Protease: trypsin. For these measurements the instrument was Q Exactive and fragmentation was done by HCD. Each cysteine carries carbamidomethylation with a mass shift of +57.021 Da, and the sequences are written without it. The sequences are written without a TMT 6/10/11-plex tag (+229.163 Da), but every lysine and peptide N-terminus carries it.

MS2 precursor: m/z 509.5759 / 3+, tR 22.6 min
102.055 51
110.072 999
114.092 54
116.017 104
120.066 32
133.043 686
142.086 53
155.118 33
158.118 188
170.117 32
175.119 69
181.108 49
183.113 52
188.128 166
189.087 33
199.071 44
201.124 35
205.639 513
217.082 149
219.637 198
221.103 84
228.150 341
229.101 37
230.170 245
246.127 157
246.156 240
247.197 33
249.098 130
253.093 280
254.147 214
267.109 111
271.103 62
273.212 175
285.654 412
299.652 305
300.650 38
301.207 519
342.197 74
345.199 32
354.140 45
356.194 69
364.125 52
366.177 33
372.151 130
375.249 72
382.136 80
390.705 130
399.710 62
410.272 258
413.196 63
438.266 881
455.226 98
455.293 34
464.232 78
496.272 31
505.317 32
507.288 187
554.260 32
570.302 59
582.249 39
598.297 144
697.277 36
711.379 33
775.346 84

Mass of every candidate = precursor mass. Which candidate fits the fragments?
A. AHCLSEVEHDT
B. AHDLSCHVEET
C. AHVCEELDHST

Chosen: A (AHCLSEVEHDT). Matches (b and y ions) = 11 for A, 4 for B and 4 for C.

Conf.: confident, 99%
Fragment matches:
120.07	y1+
372.15	y3+
301.21	b1+
438.27	b2+
219.64	b2++
598.30	b3+
299.65	b3++
711.38	b4+
356.19	b4++
399.71	b5++
464.23	b6++
102.06	y1-H2O+
217.08	y2-H2O+
354.14	y3-H2O+
582.25	y5-H2O+
390.71	b5-H2O++
455.23	b6-H2O++
273.21	a1+
410.27	a2+
570.30	a3+
183.11	internal LS-H2O
201.12	internal LS
249.10	internal EH-H2O
253.09	internal HD
267.11	internal EH
364.13	internal EHD-H2O
366.18	internal VEH
382.14	internal EHD
110.07	immonium H
133.04	immonium C(cam)
230.17	tag ion